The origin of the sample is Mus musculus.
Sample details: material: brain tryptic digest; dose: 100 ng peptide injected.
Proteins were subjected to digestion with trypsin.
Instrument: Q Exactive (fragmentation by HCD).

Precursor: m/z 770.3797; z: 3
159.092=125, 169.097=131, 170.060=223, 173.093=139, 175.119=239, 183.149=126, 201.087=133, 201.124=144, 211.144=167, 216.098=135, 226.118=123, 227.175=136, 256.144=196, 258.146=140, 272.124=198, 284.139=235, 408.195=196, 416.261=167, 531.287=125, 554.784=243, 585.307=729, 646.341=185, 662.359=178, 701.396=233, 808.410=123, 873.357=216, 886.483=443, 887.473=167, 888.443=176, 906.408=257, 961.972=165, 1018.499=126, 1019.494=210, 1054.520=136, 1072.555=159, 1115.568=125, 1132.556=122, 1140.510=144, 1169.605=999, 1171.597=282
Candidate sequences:
1. GNAGDC(cam)LANPAVPWGQGIDIQR: 90%
Mods: carbamidomethylation on C6
Mass error: +6.7 ppm
Intensity explained: 49%
Backbone bonds with an ion: 8 of 21
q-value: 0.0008
Neutral mass: 2308.117 Da
Order not fixed by the main ion series: G1-N9, P10-V12, G15-Q16, G17-I18, I20-Q21
Fragment ions:
159.092,imm W
169.097,internal PA
175.119,y1+
256.144,internal PW-CO
284.139,internal PW
416.261,y3+
531.287,y4+
585.307,y10++
701.396,y6+
873.357,b9+
886.483,y8+
1072.555,y9+
1140.510,b12+
1169.605,y10+